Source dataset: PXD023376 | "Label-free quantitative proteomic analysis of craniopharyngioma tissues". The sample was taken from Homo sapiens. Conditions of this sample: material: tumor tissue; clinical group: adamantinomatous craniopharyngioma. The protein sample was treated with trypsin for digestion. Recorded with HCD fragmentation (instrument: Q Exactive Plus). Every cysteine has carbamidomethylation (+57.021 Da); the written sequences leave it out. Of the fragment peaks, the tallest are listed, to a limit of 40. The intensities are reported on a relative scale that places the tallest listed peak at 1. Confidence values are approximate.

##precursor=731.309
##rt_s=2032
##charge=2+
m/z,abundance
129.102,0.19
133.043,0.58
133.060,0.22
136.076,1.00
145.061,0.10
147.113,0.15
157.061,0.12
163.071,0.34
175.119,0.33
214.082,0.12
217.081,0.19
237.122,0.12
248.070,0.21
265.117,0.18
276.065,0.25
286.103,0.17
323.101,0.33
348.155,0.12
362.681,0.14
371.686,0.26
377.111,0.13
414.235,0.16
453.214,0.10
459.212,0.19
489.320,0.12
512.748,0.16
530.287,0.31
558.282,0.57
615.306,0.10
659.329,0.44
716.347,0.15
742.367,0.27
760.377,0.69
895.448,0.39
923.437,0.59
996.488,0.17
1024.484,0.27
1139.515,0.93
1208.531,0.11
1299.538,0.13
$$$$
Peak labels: 163.071 (y2+); 323.101 (y3+); 459.212 (b4+); 558.282 (b5+); 659.329 (b6+); 760.377 (b7+); 923.437 (b8+); 1024.484 (b9+); 512.748 (b9++); 1139.515 (b10+); 1299.538 (b11+); 145.061 (y2-H2O+); 742.367 (b7-H2O+); 371.686 (b7-H2O++); 453.214 (b8-H2O++); 530.287 (a5+); 895.448 (a8+); 996.488 (a9+); 217.081 (internal TD); 237.122 (internal TY-CO); 248.070 (internal CS); 265.117 (internal TY); 276.065 (internal DC); 377.111 (internal TDC); 133.043 (C(cam) immonium); 136.076 (Y immonium)
ID: RGNMVTTYTDCSG (firm)
Molecular formula: C57H92N18O23S2
Calculated monoisotopic mass: 1460.6024 Da
Share of listed intensity explained: 80%
Bonds covered: 8 of 12
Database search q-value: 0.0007
From protein: DnaJ homolog subfamily B member 9 (DNAJB9, Q9UBS3)
Species: Homo sapiens
Observed mass: 1460.603 Da
Termini: one end was not made by the enzyme